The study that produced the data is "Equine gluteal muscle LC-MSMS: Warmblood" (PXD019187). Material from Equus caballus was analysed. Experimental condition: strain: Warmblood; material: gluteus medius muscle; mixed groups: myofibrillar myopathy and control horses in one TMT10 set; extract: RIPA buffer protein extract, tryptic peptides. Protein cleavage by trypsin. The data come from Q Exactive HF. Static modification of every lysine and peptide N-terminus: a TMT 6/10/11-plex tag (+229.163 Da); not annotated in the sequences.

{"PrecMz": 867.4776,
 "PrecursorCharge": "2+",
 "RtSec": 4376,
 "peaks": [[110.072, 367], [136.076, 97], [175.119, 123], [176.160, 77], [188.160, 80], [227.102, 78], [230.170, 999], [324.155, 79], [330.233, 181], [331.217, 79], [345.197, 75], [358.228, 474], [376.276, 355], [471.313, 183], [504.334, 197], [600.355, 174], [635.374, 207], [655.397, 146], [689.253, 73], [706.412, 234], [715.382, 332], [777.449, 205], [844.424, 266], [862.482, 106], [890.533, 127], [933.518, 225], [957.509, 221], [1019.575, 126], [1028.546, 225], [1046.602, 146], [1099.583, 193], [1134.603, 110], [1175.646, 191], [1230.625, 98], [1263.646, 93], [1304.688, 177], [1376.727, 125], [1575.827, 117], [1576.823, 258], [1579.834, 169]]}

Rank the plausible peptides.
QLEDELAAMQK 99%

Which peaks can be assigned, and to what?
mz,ion
376.276,y1
504.334,y2
635.374,y3
706.412,y4
777.449,y5
890.533,y6
1019.575,y7
1134.603,y8
1263.646,y9
1376.727,y10
358.228,b1
471.313,b2
600.355,b3
715.382,b4
844.424,b5
957.509,b6
1028.546,b7
1099.583,b8
1230.625,b9
330.233,a1
230.170,tag ion

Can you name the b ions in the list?
b1, b2, b3, b4, b5, b6, b7, b8 and b9.

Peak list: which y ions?
y1, y2, y3, y4, y5, y6, y7, y8, y9 and y10.

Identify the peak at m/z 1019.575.
m/z 1019.575 represents y7, namely the last 7 residues (ELAAMQK), charge 1+.

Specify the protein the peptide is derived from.
Nucleoporin 210 like (TPM3, A0A5F5PGV6), residues 39 to 49.